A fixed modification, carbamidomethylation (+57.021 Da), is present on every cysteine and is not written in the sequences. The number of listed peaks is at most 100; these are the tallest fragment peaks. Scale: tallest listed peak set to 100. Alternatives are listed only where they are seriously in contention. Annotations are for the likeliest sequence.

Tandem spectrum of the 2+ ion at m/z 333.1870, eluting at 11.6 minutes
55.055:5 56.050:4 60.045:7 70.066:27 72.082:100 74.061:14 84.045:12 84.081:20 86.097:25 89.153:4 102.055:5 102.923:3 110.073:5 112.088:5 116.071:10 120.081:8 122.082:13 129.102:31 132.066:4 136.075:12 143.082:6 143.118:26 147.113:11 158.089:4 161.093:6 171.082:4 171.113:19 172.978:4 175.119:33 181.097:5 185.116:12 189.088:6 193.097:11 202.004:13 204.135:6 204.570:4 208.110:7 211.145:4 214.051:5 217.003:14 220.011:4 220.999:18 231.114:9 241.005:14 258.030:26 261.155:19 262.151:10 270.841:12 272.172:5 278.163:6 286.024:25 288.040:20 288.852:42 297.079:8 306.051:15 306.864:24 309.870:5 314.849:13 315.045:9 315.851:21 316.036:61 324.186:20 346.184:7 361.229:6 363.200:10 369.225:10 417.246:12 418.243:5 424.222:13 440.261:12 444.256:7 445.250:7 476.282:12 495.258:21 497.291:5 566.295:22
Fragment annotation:
* 147.113 = y1 +K
* 204.135 = y2 +G
* 261.155 = y3 +G
* 424.222 = y4 +Y
* 495.258 = y5 +A
* 566.295 = y6 +A
* 171.113 = b2 +VA
* 129.102 = y1-H2O
* 143.118 = a2
* 72.082 = V immonium
* 84.081 = K-NH3 immonium
* 136.075 = Y immonium
Sequence: VAAYGGK
Certainty: 99%
Mods: none
Chemical formula: C30H48N8O9
Bonds covered: 6 of 6
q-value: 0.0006
Protein match: Basement membrane-specific heparan sulfate proteoglycan core protein (HSPG2, P98160)
Residues: 1408-1414
Residues whose order the peaks leave open: none

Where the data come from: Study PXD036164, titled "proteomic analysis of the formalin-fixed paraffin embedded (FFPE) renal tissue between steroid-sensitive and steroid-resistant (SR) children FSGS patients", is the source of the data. Source organism: Homo sapiens. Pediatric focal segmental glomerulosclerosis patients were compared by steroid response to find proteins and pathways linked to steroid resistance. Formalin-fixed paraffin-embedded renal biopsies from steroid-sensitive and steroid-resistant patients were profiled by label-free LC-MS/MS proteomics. Experimental condition: material: kidney biopsy, formalin-fixed paraffin-embedded; clinical group: focal segmental glomerulosclerosis (children). Protease: trypsin. Spectra were recorded on Q Exactive HF using HCD fragmentation.